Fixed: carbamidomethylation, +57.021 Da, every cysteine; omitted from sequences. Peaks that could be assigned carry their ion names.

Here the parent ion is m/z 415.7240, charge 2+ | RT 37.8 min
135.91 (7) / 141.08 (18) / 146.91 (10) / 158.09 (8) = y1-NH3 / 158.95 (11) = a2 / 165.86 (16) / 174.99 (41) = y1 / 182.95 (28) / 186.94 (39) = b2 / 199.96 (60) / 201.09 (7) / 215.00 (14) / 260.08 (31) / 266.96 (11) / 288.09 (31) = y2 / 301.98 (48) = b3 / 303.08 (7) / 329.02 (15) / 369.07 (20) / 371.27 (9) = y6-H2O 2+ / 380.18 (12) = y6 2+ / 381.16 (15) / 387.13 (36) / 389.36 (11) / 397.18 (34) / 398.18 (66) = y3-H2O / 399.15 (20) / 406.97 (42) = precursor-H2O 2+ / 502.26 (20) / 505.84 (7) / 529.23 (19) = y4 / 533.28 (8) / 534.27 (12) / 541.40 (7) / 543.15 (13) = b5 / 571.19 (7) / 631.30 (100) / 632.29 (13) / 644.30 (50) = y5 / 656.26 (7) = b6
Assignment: ADDIQIR
Conf.: 0.98
Molecular formula: C34H59N11O13 | Monoisotopic mass: 829.4294 Da | Error: +4.9 ppm | Taxon: Escherichia coli | Residues the ladder does not order: I4-Q5

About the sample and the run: The analysed material came from Escherichia coli. Recorded for this sample: material: cells. The protease used was trypsin. MS instrument: LTQ Orbitrap Elite | fragmentation: CID. Fragments were measured at unit resolution, so match them within 0.5 m/z.